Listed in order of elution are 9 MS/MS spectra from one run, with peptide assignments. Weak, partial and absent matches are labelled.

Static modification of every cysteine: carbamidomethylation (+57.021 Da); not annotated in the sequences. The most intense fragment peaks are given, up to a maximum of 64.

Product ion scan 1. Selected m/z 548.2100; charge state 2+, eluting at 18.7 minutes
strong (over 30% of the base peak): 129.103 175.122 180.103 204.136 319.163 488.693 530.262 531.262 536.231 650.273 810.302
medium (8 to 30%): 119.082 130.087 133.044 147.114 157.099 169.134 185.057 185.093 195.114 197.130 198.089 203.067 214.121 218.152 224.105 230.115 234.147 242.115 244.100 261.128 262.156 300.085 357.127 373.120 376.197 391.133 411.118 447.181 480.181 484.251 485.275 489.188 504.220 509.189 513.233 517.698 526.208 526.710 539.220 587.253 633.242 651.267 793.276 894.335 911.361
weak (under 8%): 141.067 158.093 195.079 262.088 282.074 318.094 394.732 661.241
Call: no reliable match

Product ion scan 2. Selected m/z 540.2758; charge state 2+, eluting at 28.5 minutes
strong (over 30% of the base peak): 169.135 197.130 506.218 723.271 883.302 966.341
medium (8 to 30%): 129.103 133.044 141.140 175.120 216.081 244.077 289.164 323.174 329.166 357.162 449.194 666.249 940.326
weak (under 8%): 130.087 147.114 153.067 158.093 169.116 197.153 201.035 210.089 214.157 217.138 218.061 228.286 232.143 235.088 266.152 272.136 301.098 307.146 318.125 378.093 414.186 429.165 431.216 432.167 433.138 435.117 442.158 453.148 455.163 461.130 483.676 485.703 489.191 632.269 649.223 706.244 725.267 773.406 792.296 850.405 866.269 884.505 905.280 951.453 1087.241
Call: KTSIEVDCK
Estimated probability: 45%
Peaks accounted for: 133.044 -> Imm-C(cam); 129.103 -> y1-H2O; 307.146 -> y2; 951.453 -> y8; 147.114 -> y1; 850.405 -> y7; 130.087 -> y1-NH3; 773.406 -> b7

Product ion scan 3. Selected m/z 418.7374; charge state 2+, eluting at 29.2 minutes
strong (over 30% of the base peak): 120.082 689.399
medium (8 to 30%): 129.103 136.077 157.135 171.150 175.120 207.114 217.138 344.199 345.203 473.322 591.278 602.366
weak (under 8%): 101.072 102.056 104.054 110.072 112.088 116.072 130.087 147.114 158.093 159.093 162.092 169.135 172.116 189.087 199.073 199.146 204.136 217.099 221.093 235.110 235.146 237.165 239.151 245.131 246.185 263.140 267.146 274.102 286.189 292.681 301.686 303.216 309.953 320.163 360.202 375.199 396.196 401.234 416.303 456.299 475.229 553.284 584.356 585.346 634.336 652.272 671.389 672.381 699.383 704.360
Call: FSEGLKR
Estimated probability: 95%
Modified residues: none
Cleavages seen: 6 of 6
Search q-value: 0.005
Peaks accounted for: 120.082 -> Imm-F; 689.399 -> y6; 602.366 -> y5; 175.120 -> y1; 473.322 -> y4; 207.114 -> a2; 345.203 -> y6 2+; 102.056 -> Imm-E; 235.110 -> b2; 292.681 -> y5-H2O 2+; 217.099 -> b2-H2O; 303.216 -> y2; 584.356 -> y5-H2O; 671.389 -> y6-H2O; 158.093 -> y1-NH3; 301.686 -> y5 2+; 112.088 -> Imm-R-NH3; 416.303 -> y3; 286.189 -> y2-NH3; 585.346 -> y5-NH3; 456.299 -> y4-NH3; 237.165 -> y4 2+

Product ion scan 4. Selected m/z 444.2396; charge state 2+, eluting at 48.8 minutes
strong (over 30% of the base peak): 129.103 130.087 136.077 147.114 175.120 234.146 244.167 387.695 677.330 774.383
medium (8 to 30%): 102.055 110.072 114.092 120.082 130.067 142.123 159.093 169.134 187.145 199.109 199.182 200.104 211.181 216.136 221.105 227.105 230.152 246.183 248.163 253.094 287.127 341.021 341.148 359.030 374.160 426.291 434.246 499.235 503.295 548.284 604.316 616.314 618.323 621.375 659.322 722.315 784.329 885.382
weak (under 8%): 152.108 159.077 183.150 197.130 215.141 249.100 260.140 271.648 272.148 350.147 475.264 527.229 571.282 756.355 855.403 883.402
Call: IPENWTK
Estimated probability: 90%
Modified residues: none
Cleavages seen: 6 of 6
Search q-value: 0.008
Taxon: Bombyx mori
Peaks accounted for: 129.103 -> y1-H2O; 774.383 -> y6; 387.695 -> y6 2+; 147.114 -> y1; 130.087 -> y1-NH3; 677.330 -> y5; 548.284 -> y4; 341.148 -> int. PEN; 248.163 -> y2; 434.246 -> y3; 102.055 -> Imm-E; 230.152 -> y2-H2O; 159.093 -> Imm-W; 659.322 -> y5-H2O; 527.229 -> int. PENW; 183.150 -> a2

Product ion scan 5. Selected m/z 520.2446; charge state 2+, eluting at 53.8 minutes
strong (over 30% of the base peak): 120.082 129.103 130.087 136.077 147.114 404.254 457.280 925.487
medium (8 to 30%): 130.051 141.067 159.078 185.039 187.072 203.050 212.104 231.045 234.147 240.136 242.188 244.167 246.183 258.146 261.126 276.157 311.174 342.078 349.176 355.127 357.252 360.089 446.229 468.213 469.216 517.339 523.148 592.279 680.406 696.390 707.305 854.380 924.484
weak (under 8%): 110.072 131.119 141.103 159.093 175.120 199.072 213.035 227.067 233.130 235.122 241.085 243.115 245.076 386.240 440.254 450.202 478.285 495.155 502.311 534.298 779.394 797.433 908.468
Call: APFYDPDSK
Estimated probability: 40%
Peaks accounted for: 136.077 -> Imm-Y; 129.103 -> y1-H2O; 120.082 -> Imm-F; 147.114 -> y1; 130.087 -> y1-NH3; 234.147 -> y2; 349.176 -> y3; 446.229 -> y4; 141.103 -> a2

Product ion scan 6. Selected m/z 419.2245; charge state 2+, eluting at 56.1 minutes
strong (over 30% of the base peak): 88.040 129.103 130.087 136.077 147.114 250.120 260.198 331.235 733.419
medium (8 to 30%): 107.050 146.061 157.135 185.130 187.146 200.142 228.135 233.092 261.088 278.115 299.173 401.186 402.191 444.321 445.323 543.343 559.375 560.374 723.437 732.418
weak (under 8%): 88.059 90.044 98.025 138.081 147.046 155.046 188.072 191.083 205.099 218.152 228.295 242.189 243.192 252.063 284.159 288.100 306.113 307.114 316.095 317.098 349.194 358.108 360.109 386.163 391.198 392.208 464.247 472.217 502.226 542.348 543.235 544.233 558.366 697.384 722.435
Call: not identified

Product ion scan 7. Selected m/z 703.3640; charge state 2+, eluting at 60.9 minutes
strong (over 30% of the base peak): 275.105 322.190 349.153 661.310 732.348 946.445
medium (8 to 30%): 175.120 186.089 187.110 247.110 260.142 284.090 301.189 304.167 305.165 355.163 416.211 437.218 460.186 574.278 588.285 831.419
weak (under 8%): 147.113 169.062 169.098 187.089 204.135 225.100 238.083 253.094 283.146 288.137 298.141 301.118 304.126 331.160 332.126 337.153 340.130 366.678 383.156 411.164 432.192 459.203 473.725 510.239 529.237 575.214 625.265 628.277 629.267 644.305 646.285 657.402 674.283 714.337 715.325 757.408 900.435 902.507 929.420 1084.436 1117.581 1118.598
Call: not identified

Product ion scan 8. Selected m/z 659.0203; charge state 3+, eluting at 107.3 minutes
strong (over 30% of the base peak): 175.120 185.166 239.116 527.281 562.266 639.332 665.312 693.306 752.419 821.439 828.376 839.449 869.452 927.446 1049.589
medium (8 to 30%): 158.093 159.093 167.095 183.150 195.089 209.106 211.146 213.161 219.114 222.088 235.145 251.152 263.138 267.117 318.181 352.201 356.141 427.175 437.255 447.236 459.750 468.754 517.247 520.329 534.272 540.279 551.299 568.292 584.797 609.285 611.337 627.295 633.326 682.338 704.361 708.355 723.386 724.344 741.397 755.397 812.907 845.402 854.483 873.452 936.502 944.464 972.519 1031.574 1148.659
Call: IHLETFIVNGFASDINGK
Estimated probability: 70%
Peaks accounted for: 1049.589 -> b9-H2O; 741.397 -> b6; 704.361 -> y7; 633.326 -> y6; 854.483 -> b7; 251.152 -> b2; 723.386 -> b6-H2O; 318.181 -> y3

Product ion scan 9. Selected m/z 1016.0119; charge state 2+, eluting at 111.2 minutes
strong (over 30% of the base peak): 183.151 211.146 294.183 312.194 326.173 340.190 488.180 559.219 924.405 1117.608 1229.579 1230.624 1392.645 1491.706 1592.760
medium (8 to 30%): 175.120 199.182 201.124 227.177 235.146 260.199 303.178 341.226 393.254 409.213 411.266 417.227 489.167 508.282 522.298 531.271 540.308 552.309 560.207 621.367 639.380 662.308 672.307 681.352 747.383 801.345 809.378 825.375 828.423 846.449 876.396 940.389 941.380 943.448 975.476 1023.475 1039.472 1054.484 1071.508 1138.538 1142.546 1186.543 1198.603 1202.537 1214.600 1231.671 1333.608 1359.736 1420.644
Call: LDPLTVYSAQDFEYELK
Estimated probability: 99%
Modified residues: none
Cleavages seen: 12 of 16
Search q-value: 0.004
Taxon: Bombyx mori
Peaks accounted for: 1392.645 -> y11; 294.183 -> int. PLT-H2O; 1229.579 -> y10; 312.194 -> int. PLT; 1491.706 -> y12; 1592.760 -> y13; 326.173 -> b3; 1142.546 -> y9; 552.309 -> y4; 828.423 -> y6; 621.367 -> b6-H2O; 943.448 -> y7; 1071.508 -> y8; 540.308 -> b5; 260.199 -> y2; 201.124 -> a2; 681.352 -> y5; 522.298 -> b5-H2O; 639.380 -> b6; 411.266 -> int. PLTV; 1054.484 -> y8-NH3

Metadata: organism=Bombyx mori. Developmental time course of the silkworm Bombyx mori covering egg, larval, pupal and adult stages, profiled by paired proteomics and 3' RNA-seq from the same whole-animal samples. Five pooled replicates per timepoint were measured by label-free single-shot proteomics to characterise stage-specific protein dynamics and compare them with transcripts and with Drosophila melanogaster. Recorded for this sample: material: whole animal; time: egg, freshly laid (white); stage: egg. Protein cleavage by trypsin. The spectra come from Orbitrap Exploris 480, and fragmentation was by HCD.